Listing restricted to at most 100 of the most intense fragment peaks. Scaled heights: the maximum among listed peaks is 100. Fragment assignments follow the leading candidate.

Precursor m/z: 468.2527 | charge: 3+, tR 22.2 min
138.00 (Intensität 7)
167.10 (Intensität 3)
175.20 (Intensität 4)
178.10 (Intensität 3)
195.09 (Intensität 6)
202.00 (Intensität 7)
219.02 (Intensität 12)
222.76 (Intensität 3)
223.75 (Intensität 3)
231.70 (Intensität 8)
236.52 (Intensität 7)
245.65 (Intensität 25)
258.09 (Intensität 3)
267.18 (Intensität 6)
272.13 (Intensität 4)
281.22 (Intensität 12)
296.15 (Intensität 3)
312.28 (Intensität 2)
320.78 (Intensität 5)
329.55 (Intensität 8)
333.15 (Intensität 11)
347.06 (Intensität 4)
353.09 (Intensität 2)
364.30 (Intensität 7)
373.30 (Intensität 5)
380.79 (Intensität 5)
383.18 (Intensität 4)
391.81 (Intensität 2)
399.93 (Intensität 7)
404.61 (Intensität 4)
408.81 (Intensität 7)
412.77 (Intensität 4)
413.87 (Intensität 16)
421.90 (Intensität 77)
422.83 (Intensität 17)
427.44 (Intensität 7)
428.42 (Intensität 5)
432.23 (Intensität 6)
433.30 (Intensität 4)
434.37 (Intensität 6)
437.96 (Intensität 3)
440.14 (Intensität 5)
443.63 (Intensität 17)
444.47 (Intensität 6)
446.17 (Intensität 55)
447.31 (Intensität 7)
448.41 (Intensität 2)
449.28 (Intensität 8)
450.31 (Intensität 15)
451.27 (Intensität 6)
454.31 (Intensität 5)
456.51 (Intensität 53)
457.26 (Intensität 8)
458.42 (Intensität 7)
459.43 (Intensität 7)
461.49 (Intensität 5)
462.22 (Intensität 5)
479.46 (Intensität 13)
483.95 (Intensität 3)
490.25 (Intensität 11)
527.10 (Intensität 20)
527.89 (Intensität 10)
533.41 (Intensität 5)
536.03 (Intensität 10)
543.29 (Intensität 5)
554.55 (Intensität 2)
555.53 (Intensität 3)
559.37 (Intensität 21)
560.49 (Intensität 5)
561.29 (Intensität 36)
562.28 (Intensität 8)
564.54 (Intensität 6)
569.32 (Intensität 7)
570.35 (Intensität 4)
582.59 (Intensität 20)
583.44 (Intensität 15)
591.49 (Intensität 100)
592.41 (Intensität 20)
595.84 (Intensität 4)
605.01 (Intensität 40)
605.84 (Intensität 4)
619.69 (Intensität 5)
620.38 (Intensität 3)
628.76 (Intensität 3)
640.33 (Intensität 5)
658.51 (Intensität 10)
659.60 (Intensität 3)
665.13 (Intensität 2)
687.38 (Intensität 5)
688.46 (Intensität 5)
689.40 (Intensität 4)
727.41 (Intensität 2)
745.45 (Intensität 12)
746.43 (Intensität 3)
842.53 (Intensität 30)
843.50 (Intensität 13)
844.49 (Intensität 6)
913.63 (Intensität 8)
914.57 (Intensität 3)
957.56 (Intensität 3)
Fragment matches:
y3 +GEK 333.15
y4 +I 446.17
y5 +L 559.37
y6 +V 658.51
y8 +PS 842.53
y8++ 421.90
y9 +A 913.63
y11++ +TH(cam) 605.01
b2 +GH 195.09
b3 +T 296.15
b4 +H(cam) 490.25
b4++ 245.65
b5 +A 561.29
b5++ 281.22
b9 957.56
b9++ 479.46
b10++ +I 536.03
b5-H2O 543.29
b6++ or y6++ 329.55
b8-H2O++ or b12-H2O+++ 413.87
y7 or b7 745.45
y4 isotope 447.31
y5 isotope 560.49
b5 isotope 562.28
y6 isotope 659.60
y8 isotope 843.50
y9 isotope 914.57
Likeliest peptide: GHTH(cam)APSVLIGEK 90%
Molecular formula: C61H99N19O19 | Theoretical neutral mass: 1401.7365 Da | Share of listed intensity explained: 43% | Protein: Uncharacterized GMC-type oxidoreductase Rv1279 (Rv1279, P9WMV5) | Protein positions: 509-521 | Measured neutral mass: 1401.736 Da

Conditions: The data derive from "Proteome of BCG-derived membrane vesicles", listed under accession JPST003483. The sample analysed here came from Mycobacterium tuberculosis variant bovis BCG. Digestion enzyme: trypsin. Measurements were performed with LTQ Orbitrap Velos Pro as the instrument. MS2 resolution: low (0.5 m/z tolerance).